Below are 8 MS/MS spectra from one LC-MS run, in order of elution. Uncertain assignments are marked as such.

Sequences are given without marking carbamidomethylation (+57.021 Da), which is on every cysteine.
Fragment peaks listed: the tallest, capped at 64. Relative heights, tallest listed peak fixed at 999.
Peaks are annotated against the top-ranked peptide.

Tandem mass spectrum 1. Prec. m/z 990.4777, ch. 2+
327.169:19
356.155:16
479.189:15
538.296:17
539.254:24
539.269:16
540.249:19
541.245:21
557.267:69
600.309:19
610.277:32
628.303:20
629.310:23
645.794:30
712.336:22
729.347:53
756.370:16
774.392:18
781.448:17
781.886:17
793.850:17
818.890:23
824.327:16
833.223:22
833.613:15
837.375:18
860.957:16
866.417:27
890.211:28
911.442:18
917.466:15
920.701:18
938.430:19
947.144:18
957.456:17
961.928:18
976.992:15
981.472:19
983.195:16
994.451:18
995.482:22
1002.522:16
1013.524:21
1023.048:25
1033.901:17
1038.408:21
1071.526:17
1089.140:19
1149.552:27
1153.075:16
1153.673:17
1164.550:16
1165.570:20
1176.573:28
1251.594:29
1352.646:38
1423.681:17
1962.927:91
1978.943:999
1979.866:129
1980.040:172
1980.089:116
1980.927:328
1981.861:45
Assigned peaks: b7 = 557.267, b9 = 729.347, y12 = 1352.646, y11 = 1251.594, b7-H2O = 539.254, y16(2+) = 818.890, y13(2+) = 712.336, b8 = 628.303, y5-NH3 = 600.309, p-H2O(2+) = 981.472, b7-NH3 = 540.249, y8 = 994.451, y18(2+) = 911.442, y15-NH3(2+) = 781.886, y13 = 1423.681, y10 = 1164.550
Peptide matches:
  ASNAGGVATSGLEM(+15.99)TQNSIR [probable]
Error: +1.5 ppm
Bonds covered: 7 of 19

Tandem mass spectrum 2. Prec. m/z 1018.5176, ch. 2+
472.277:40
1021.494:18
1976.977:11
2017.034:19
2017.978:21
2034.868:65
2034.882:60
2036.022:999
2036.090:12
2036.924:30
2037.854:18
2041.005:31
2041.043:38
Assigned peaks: p = 2036.022, y4 = 472.277
Peptide matches:
  KGYENLNSELLTSDPVEK [uncertain]

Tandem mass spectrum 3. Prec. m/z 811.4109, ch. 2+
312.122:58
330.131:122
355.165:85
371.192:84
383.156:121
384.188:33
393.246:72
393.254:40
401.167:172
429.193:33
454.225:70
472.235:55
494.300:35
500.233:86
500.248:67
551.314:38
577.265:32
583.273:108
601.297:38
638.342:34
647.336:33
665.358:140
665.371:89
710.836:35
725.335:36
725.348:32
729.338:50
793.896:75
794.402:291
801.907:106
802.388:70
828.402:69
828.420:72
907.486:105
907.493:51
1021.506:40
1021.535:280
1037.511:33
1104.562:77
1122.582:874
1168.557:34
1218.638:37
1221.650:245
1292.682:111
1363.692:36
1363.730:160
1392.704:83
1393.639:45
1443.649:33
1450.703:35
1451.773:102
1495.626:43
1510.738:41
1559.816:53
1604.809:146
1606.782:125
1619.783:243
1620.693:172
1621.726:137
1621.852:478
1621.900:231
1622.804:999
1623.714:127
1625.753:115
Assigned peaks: y10 = 1122.582, y7 = 794.402, y9 = 1021.535, y11 = 1221.650, b4 = 401.167, y13 = 1363.730, y6 = 665.358, b3 = 330.131, b4-H2O = 383.156, y12 = 1292.682, b6-H2O = 583.273, y8 = 907.486, b5 = 500.233, internal EAAV = 371.192, y10-H2O = 1104.562, y3 = 393.246, p-H2O(2+) = 802.388, b8 = 828.402, b3-H2O = 312.122, y5 = 551.314, y4 = 494.300, y12-NH3(2+) = 638.342
Peptide matches:
  EEAAVTNLENGTFVK [secure]
Error: +4.8 ppm
Bonds covered: 11 of 14

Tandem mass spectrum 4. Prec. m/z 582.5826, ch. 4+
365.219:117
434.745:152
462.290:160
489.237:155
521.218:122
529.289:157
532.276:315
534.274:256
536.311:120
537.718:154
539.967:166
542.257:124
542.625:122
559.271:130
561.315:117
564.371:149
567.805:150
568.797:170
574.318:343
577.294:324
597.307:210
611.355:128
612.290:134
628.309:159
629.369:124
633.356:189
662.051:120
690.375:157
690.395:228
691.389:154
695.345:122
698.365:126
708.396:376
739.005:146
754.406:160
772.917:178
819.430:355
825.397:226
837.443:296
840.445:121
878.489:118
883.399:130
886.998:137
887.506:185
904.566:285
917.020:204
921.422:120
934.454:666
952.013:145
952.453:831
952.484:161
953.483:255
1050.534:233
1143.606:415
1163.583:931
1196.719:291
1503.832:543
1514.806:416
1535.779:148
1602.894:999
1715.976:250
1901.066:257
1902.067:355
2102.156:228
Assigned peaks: y13 = 1602.894, y12 = 1503.832, y17 13C = 1902.067, y7 = 904.566, y17 = 1901.066, y14 = 1715.976, y15(2+) 13C = 887.506, y15(2+) = 886.998, y10-H2O(2+) = 629.369, y15-NH3(2+) = 878.489
Peptide matches:
  IIEAAGGIVNNENKDILFIKR [probable]
Error: +0.2 ppm
Bonds covered: 6 of 20

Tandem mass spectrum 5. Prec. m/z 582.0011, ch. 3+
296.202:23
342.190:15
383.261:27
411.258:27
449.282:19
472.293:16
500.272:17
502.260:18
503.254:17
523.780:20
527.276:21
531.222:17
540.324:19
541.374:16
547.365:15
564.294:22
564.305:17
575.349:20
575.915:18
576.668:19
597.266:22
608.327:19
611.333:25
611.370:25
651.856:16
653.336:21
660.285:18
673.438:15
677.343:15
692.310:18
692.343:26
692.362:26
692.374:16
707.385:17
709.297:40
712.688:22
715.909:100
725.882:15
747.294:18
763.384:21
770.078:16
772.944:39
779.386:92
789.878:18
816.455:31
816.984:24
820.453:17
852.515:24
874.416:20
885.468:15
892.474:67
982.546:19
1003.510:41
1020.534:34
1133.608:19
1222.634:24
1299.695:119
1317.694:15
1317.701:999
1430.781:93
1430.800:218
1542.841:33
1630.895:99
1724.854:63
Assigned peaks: y12 = 1317.701, y12-H2O = 1299.695, y13(2+) = 715.909, y15 = 1630.895, y13 = 1430.781, y7 = 779.386, y8 = 892.474, y9-NH3 = 1003.510, y9 = 1020.534, internal SILP = 411.258, y6 = 692.362, b6 = 611.370, b8 = 852.515, b3-H2O = 296.202, y5 = 564.294, y10 = 1133.608, y9-NH3(2+) = 502.260, y13-NH3(2+) = 707.385
Peptide matches:
  ISILPSLQLSQDSSKK [secure]
Error: +2.1 ppm
Bonds covered: 9 of 15

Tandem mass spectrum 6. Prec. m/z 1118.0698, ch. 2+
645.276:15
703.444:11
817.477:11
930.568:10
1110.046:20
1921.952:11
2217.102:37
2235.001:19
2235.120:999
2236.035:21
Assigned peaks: p = 2235.120, b6 = 645.276, y7 = 817.477, y6 = 703.444, y17 = 1921.952, y8 = 930.568
Peptide matches:
  LAEDTDNNSMTILNSLLKDK [probable]
Error: +6.7 ppm
Bonds covered: 5 of 19

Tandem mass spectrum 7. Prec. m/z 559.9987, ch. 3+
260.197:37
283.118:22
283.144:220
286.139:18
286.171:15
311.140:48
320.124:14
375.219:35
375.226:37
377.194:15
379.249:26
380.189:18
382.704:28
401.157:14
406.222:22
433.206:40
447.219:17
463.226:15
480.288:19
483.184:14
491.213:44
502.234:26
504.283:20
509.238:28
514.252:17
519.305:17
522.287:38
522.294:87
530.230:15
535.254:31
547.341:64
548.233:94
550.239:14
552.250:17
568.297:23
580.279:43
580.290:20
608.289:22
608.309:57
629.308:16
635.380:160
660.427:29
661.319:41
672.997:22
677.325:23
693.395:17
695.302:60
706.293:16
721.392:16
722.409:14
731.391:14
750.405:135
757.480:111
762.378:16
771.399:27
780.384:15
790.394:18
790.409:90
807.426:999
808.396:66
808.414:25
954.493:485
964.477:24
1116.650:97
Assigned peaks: y7 = 757.480, b7-H2O = 790.409, y5 = 547.341, b5 = 608.309, y2 = 260.197, y6 = 660.427, b4 = 509.238, y7(2+) = 379.249, b7 = 808.414, b3 = 380.189, a6 = 693.395, b6 = 721.392
Peptide matches:
  IHEEVLSLPISSIIK [probable]
Error: +1.8 ppm
Bonds covered: 9 of 14
Likely interfering peptide: YFGDLFDLK (2+), giving b2 = 311.140, y3 = 375.226, b4 = 483.184, y4 = 522.294, y5 = 635.380, y6 = 750.405, y7 = 807.426, y8 = 954.493

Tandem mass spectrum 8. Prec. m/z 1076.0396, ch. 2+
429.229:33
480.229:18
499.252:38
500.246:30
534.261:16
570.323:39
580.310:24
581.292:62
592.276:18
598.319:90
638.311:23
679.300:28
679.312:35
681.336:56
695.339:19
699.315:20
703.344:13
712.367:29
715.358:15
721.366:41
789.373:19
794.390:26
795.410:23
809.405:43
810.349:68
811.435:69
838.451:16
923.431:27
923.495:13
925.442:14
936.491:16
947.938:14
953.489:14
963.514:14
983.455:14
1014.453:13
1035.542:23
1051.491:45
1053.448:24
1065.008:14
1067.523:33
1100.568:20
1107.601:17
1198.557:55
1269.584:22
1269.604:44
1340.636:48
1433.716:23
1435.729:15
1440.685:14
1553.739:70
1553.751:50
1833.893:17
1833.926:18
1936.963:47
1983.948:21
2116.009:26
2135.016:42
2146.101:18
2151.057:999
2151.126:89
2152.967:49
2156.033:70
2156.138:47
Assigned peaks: p = 2151.057, b6 = 598.319, y15 = 1553.739, b9 = 811.435, y7 = 810.349, b6-NH3 = 581.292, y10 = 1198.557, y12 = 1340.636, y19 = 1936.963, y9 = 1051.491, a6 = 570.323, b5 = 499.252, p-NH3(2+) = 1067.523, b8 = 712.367, y6 = 679.300, y8 = 923.431, b9-NH3 = 794.390, b6-H2O = 580.310, b7-NH3 = 638.311, y11 = 1269.584, b12 = 1100.568, b8-NH3 = 695.339, y5 = 592.276, b11-NH3 = 936.491, b11 = 953.489
Peptide matches:
  VDLGNVGGVAAFQLMSDSGWK [secure]
Error: +8.4 ppm
Bonds covered: 12 of 20

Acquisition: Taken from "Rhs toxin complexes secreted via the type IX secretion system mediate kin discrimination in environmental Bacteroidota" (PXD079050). The sample originates from Chryseobacterium nematophagum. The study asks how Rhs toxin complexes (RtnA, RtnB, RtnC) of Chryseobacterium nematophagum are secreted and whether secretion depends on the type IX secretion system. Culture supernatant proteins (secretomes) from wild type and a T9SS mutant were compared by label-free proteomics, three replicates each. Proteins were digested with trypsin. Instrument: timsTOF HT.